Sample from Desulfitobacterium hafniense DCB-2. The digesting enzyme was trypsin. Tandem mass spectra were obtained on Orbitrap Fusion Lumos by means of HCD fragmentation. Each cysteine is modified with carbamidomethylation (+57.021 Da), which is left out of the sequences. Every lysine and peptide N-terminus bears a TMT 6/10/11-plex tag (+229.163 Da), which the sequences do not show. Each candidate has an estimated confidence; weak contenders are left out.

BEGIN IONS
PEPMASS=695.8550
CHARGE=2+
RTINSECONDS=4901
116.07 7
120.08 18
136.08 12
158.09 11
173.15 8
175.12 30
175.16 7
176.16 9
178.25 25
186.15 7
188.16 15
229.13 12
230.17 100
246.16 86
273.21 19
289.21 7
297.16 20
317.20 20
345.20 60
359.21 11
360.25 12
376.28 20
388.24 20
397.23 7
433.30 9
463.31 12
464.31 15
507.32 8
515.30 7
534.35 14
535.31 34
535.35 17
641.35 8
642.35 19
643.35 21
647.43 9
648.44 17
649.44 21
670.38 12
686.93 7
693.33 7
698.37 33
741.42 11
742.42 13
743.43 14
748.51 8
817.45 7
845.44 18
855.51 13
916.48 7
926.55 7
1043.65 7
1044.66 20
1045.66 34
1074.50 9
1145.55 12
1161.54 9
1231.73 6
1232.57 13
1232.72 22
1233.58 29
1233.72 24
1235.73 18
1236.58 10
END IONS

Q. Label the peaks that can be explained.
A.
120.08 → imm. F
136.08 → imm. Y
158.09 → y1-NH3
175.12 → y1
229.13 → y2-NH3
230.17 → whole tag
246.16 → y2
289.21 → a1
317.20 → b1
360.25 → a2
388.24 → b2
507.32 → a3
535.31 → b3
670.38 → a4
693.33 → y6
698.37 → b4
817.45 → a5
845.44 → b5
916.48 → b6
1074.50 → y9
1145.55 → b8

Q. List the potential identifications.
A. SAFYFANDAR
P(correct): 99%
Other contenders: none

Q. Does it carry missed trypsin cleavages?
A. Missed sites: 0.

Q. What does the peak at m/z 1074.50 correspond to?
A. The identity of the m/z 1074.50 peak is y9: the last 9 residues (AFYFANDAR), charge 1+.

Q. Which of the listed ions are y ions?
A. y1, y2, y6 and y9.